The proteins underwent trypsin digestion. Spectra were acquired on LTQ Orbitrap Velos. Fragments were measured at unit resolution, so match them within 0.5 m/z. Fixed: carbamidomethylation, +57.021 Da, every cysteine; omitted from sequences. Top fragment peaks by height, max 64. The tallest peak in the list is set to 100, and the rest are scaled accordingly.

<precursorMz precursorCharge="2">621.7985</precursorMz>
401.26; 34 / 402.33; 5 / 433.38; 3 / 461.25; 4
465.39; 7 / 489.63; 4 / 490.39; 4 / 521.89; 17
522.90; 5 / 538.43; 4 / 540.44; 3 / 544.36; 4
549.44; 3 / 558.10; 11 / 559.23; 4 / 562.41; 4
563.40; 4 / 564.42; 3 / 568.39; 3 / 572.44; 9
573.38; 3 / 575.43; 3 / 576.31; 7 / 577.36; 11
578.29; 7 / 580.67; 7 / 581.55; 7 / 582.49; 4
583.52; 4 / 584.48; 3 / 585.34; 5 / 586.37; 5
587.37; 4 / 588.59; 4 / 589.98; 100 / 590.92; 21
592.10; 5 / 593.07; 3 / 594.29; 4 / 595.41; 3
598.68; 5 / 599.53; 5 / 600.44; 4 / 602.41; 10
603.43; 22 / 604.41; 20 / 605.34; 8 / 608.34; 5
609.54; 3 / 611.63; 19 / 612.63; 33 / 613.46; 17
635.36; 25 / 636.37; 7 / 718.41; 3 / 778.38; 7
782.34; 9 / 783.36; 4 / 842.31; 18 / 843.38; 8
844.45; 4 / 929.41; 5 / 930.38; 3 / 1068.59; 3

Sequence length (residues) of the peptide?
10 residues long.

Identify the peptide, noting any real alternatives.
- VTIM[Oxidation]M[Oxidation]PHPER - 99%

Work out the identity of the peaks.
401.26 y3 +PER | 538.43 y4 +H | 635.36 y5 +P | 782.34 y6 +M[Oxidation] | 929.41 y7 +M[Oxidation] | 521.89 y8^2+ +I | 572.44 y9^2+ +T | 461.25 b4 | 608.34 b5 +M[Oxidation] | 842.31 b7 +PH | 1068.59 b9 +PE | 612.63 precursor-H2O^2+ | 402.33 y3 13C | 636.37 y5 13C | 783.36 y6 13C | 843.38 b7 13C | 930.38 y7 13C

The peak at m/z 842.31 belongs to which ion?
The peak at m/z 842.31 comes from b7, that is, the first 7 residues (VTIMMPH), charge 1+.

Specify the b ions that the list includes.
b4, b5, b7 and b9.

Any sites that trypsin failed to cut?
No.

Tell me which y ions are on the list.
y3, y4, y5, y6, y7, y8 and y9.